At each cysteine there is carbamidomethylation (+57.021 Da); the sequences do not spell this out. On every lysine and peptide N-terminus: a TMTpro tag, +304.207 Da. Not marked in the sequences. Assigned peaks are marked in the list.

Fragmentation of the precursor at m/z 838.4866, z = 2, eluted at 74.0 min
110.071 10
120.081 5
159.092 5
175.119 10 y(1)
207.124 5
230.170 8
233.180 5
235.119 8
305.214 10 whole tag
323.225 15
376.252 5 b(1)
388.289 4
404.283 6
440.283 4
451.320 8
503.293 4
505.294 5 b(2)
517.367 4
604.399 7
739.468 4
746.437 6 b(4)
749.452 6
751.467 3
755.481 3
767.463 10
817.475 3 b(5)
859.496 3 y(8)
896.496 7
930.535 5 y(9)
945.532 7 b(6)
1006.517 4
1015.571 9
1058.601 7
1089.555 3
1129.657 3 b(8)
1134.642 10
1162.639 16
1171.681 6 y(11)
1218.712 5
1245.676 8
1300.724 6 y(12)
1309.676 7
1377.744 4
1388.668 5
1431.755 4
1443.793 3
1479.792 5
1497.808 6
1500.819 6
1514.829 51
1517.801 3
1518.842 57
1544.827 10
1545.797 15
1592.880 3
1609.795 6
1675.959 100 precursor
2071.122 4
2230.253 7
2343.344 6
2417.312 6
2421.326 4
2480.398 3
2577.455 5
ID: AELQAQLAALSTR, very likely
PTMs: only the fixed ones
Error: -0.2 ppm
Intensity explained: 29%
Backbone bonds with an ion: 7 of 12
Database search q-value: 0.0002
Protein match: Golgin A3 (Golga3, D3ZLD5)
Taxon: Rattus norvegicus
Order not shown by the fragments: L3-Q4, L7-A8, A9-T12

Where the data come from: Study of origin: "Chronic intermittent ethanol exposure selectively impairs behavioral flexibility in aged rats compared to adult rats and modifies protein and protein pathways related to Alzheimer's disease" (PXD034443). Sample origin: Rattus norvegicus. Sample conditions: material: hippocampus; time: aged (70 weeks old at start); tmt mix: ethanol gavage and water gavage rats; fraction: 8. Protease for the digest: trypsin. MS/MS acquired on Q Exactive HF.